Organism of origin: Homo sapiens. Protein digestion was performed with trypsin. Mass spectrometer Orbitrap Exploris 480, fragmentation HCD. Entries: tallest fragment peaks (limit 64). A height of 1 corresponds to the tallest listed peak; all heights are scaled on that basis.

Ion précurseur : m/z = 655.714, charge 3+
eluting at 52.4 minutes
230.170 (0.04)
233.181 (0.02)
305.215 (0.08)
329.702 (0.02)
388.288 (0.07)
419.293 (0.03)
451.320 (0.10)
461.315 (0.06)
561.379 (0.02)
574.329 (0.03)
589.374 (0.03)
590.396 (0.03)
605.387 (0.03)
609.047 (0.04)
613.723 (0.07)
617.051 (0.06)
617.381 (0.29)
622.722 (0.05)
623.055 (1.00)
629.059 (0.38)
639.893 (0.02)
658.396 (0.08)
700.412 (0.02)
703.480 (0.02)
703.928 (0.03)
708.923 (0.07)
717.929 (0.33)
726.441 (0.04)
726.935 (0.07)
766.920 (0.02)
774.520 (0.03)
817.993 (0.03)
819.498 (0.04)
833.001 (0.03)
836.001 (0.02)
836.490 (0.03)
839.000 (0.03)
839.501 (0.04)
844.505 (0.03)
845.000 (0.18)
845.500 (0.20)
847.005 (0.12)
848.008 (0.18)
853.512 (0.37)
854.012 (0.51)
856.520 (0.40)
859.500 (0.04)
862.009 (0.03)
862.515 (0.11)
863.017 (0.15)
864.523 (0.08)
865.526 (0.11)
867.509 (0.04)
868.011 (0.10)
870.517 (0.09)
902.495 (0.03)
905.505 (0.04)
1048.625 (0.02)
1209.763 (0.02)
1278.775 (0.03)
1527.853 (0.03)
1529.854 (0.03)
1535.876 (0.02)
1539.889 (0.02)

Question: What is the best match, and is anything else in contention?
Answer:
#1 (tmtpro)-RQS(ph)FASLALRK(tmtpro) (confident)

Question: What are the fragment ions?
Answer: 451.32 y1 | 1209.76 y8 | 605.39 y8++ | 461.32 b1 | 589.37 b2 | 590.40 y2-NH3 | 703.48 y3-NH3 | 774.52 y4-NH3 | 1278.78 y9-H3PO4 | 639.89 y9-H3PO4++ | 703.93 y10-H3PO4++ | 658.40 b3-H3PO4 | 329.70 b3-H3PO4++ | 574.33 b8-H3PO4++ | 708.92 b10-H3PO4++ | 561.38 a2 | 623.06 p-H3PO4+++ | 305.22 cleaved tag

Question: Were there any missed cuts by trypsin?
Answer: Uncut after R1 and R10; total 2.

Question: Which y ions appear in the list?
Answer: y1 and y8.